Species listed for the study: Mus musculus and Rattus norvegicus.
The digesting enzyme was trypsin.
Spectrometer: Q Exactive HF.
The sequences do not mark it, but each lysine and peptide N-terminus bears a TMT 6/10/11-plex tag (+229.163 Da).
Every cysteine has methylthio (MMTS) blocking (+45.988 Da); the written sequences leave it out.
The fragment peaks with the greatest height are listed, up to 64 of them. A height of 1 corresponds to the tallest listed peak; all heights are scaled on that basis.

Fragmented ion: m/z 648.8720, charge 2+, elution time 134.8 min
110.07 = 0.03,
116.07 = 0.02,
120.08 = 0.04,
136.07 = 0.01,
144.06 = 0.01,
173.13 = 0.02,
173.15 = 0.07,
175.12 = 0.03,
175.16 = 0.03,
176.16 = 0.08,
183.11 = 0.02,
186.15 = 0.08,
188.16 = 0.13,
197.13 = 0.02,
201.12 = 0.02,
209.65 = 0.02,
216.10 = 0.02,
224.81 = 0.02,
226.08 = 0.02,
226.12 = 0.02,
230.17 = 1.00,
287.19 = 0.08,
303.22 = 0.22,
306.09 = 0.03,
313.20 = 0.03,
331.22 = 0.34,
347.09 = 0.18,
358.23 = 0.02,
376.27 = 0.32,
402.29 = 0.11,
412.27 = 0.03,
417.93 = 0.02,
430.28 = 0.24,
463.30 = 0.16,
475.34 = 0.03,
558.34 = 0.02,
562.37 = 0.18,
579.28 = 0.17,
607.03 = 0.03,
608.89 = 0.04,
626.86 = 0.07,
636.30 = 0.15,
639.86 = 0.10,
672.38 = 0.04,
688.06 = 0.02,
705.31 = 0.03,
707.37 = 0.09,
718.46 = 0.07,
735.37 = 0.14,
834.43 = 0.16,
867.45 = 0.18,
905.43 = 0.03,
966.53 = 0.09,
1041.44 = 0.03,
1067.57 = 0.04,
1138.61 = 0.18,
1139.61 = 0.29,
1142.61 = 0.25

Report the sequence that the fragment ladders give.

Charge 2+ and m/z 648.8720 put the neutral mass of the precursor at 1295.729 Da.

y ladder, starting at 19.018 for water plus a proton, read from the C-terminus:
y1 376.27: +357.25 = K(+229.16)
y2 463.30: +87.03 = S
y3 562.37: +99.07 = V
y? 718.46: +156.09 = a mass that would fit R, or G + V
y? 867.45: +148.99 = C(+45.99)
y? 966.53: +99.08 = V
How far from the last y ion to MH+? 330.21 = T with the terminal +229.16

b series, read from the N-terminus, starting from a proton (1.007):
b1 331.22: +330.21 = T with the terminal +229.16
b2 430.28: +99.06 = V
b3 579.28: +149.00 = C(+45.99)
b4 636.30: +57.02 = G
b5 735.37: +99.07 = V
b6 834.43: +99.06 = V
Gap from the last b ion to MH+ - H2O: 444.30 = a mass that would fit K(+229.16) + S

The matched peptide reads TVCGVVSK and has a calculated mass of 1295.735 Da.

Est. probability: 99%
Interpreted peaks: whole tag 230.17, b1 331.22, y1 376.27, b2 430.28, a1 303.22, y6 867.45, y3 562.37, b3 579.28, y2 463.30, b6 834.43, b4 636.30, b5 735.37, a2 402.29, p-H2O++ 639.86, a5 707.37, y7 966.53, y5 718.46, b2-H2O 412.27, internal-VCG 306.09